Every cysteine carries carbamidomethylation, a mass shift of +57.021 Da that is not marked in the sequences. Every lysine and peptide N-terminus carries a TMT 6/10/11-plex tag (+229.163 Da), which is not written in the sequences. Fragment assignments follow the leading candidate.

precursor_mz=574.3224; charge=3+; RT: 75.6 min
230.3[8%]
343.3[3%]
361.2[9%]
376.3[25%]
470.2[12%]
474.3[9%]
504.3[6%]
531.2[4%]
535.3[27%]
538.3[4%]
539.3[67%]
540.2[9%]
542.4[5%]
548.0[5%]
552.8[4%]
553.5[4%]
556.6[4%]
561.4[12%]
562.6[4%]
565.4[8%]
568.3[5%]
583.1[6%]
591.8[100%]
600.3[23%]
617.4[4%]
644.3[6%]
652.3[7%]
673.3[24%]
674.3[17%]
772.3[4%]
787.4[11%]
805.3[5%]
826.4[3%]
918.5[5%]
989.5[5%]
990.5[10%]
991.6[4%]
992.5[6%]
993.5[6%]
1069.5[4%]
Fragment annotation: y1 +K = 376.3, y2 +Y = 539.3, y3 +L = 652.3, y7²⁺ = 561.4, b3 +EQI = 600.3, b5 +PE = 826.4, b7 +DQ = 1069.5, b7²⁺ = 535.3, b8²⁺ +L = 591.8, b2-NH3 = 470.2, y2+i = 540.2
Proposed peptides: {"EQIPEDQLYK": "very high, 99%"}
Mods: only the fixed ones; Elemental formula: C72[13C]8H127N15[15N]2O24; Monoisotopic mass: 1719.9449 Da; Mass error: +0.3 ppm; Matched intensity: 60%; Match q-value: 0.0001; Species: Mus musculus; Neutral mass: 1719.945 Da

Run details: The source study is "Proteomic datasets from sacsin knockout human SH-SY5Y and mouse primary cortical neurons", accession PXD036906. The sample under study is from Mus musculus. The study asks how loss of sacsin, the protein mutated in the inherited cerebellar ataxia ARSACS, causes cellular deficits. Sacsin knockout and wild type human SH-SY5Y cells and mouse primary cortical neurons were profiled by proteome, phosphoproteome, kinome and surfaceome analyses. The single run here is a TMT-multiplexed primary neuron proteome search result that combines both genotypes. The proteins underwent trypsin digestion. Frag. method: CID. Fragment tolerance: 0.5 m/z.